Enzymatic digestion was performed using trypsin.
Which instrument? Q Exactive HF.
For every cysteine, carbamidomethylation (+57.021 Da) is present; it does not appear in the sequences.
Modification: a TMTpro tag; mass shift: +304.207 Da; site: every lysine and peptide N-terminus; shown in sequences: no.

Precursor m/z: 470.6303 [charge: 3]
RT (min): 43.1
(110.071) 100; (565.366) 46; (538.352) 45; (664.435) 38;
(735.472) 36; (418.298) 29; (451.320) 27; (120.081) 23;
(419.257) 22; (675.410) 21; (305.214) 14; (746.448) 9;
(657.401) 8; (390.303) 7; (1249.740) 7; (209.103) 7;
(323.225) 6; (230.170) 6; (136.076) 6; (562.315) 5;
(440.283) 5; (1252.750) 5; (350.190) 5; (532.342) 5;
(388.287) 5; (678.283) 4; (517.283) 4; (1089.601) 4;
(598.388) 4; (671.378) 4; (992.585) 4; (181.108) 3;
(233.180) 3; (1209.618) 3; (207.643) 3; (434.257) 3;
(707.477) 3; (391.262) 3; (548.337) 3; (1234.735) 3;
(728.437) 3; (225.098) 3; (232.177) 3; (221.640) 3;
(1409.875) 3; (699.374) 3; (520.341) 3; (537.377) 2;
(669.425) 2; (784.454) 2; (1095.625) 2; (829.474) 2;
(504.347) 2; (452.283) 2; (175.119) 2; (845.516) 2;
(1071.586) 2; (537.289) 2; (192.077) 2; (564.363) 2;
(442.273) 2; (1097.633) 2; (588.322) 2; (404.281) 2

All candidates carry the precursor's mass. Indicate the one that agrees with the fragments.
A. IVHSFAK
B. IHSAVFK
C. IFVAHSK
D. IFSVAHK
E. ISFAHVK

The answer is C, IFVAHSK. The b and y ions that match come to 4 for A, 4 for B, 10 for C, 5 for D and 3 for E.

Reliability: near certain
Interpreted peaks:
451.320 → y1 +K
538.352 → y2 +S
675.410 → y3 +H
746.448 → y4 +A
845.516 → y5 +V
992.585 → y6 +F
418.298 → b1 +I
565.366 → b2 +F
664.435 → b3 +V
735.472 → b4 +A
520.341 → y2-H2O
657.401 → y3-H2O
728.437 → y4-H2O
390.303 → a1
537.377 → a2
707.477 → a4
1409.875 → p
181.108 → internal-AH-CO
209.103 → internal-AH
225.098 → internal-HS
110.071 → Imm-H
120.081 → Imm-F
305.214 → cleaved tag